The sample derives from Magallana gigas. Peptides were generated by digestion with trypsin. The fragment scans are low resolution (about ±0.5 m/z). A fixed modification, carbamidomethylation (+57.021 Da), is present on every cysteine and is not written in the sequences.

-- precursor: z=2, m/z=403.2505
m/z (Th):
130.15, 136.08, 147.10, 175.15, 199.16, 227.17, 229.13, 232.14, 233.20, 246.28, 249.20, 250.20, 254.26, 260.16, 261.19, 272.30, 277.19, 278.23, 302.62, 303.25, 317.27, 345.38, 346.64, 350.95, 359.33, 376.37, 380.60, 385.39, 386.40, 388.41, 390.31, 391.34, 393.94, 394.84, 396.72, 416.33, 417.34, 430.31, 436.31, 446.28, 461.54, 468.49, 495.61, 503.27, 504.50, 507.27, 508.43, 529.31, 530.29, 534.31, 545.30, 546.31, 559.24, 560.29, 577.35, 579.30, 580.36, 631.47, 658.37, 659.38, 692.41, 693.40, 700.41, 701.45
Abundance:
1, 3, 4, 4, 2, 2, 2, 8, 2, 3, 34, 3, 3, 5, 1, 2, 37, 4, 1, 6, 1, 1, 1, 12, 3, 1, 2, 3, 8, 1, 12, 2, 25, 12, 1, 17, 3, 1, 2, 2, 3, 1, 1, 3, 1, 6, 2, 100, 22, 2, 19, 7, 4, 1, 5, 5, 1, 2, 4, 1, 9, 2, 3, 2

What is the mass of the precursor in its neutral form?
A neutral mass of 804.486 Da follows from (m/z − 1.00728) × 2.

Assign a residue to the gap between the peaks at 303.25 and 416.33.
The peaks are 113.08 apart, matching leucine or isoleucine (L/I) with residue mass 113.08.

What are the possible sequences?
YLLLAGR [98%]

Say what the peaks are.
y1+ = 175.15 | y2+ = 232.14 | a2+ = 249.20 | b2+ = 277.19 | y3+ = 303.25 | b3+ = 390.31 | b3+ 13C = 391.34 | y4+ = 416.33 | y4+ 13C = 417.34 | b4+ = 503.27 | y5+ = 529.31 | y5+ 13C = 530.29 | b6+ = 631.47

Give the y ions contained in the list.
y1, y2, y3, y4 and y5.